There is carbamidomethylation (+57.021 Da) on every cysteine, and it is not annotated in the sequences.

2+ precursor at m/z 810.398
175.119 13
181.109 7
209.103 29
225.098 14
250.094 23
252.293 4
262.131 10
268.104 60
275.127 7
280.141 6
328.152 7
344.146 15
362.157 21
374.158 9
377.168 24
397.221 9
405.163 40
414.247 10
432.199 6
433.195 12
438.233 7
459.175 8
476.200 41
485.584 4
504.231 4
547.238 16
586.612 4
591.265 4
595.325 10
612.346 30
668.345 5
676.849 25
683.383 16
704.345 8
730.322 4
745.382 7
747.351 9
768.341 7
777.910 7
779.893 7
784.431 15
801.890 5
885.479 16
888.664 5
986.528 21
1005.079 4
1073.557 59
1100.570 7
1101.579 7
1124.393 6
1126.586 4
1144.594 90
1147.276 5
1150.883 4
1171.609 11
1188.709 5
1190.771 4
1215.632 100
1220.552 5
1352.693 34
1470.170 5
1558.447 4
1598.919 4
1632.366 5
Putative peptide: [Carbamyl]-SHHAASTTTAPTPAAR
Estimated probability: 0.99
Molecular formula: C66H106N24O24 | Monoisotopic mass: 1618.7812 Da | Share of listed intensity explained: 74% | From protein: E3 ubiquitin-protein ligase HUWE1 (HUWE1, Q7Z6Z7) | Residues: 1084-1099 | Precursor neutral mass: 1618.781 Da
Labelled peaks: y1 175.119 | internal HA-CO 181.109 | internal HA 209.103 | b2-H2O 250.094 | b2 268.104 | internal HH 275.127 | internal HAA 280.141 | a3 377.168 | y4-NH3 397.221 | b3 405.163 | y4 414.247 | internal PTPAA 438.233 | b4 476.200 | b5 547.238 | y6-NH3 595.325 | y6 612.346 | y14^2+ 676.849 | y7 683.383 | y15^2+ 745.382 | y8 784.431 | prec-NH3^2+ 801.890 | y9 885.479 | y10 986.528 | y11 1073.557 | y12-H2O 1126.586 | y12 1144.594 | y13 1215.632 | y14 1352.693

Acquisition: Taxonomy: Homo sapiens. Recorded for this sample: clinical group: histologically normal; time: adult; material: CD4+ T cells; extract: basic reversed-phase peptide fractionation; method: basic reversed-phase fractionation, LTQ Orbitrap Elite; fraction: 11. The digest was prepared with trypsin. The technique used to fragment the peptides was HCD.